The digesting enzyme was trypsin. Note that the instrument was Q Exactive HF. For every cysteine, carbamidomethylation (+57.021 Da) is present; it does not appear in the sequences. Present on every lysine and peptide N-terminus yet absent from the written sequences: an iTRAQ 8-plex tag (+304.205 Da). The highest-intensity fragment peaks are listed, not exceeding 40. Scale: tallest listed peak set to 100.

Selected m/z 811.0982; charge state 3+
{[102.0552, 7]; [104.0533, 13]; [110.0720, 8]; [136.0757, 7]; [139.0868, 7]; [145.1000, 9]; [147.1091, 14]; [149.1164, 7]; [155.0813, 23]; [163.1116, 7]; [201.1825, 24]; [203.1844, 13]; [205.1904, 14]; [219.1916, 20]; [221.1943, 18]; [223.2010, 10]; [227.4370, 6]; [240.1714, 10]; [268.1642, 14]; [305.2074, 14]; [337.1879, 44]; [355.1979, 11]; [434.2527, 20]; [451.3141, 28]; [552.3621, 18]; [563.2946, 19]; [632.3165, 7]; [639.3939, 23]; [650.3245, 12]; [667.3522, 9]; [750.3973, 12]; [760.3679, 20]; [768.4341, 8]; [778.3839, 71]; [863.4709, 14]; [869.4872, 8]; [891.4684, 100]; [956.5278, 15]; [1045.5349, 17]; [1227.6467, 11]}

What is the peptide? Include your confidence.
EESQLPGLSVMSTESTK, probability 0.99

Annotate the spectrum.
102.0552 immonium E, 104.0533 immonium M, 155.0813 int PG, 268.1642 int LPG, 355.1979 int PGLS, 434.2527 b1, 451.3141 y1, 552.3621 y2, 563.2946 b2, 632.3165 b3-H2O, 639.3939 y3, 650.3245 b3, 760.3679 b4-H2O, 768.4341 y4, 778.3839 b4, 863.4709 a5, 869.4872 y5, 891.4684 b5, 1045.5349 b7, 1227.6467 b9-H2O